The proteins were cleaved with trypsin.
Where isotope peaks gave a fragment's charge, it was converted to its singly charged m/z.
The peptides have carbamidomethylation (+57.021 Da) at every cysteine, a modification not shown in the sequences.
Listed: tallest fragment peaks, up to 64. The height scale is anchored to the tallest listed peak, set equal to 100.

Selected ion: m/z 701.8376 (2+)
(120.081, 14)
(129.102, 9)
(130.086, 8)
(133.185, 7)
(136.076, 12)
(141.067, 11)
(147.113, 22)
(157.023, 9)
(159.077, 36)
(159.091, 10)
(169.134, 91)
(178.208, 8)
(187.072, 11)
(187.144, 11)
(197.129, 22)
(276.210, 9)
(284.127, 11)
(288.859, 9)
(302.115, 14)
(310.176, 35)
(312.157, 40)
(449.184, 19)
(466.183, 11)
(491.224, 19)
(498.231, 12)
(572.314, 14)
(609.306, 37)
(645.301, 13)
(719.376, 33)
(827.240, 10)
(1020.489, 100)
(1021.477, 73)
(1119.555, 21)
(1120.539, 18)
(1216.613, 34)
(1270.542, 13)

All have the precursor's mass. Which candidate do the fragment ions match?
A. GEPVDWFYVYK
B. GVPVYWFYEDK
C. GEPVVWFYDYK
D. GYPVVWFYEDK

The peptide is GEPVDWFYVYK (A). Ion types: b and y; matched: 9 for A, 1 for B, 7 for C and 1 for D.

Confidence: high, 99%
Peak annotations: [(1020.489, "y7"), (169.134, "int(PV-CO)"), (312.157, "int(PVD)"), (159.077, "a2"), (310.176, "y2"), (1216.613, "y9"), (719.376, "y5"), (197.129, "int(PV)"), (147.113, "y1"), (1119.555, "y8"), (449.184, "int(DWF)"), (302.115, "int(DW)"), (572.314, "y4"), (120.081, "Imm-F"), (645.301, "int(PVDWF)"), (136.076, "Imm-Y"), (284.127, "b3"), (187.072, "b2"), (159.091, "Imm-W"), (129.102, "y1-H2O"), (130.086, "y1-NH3")]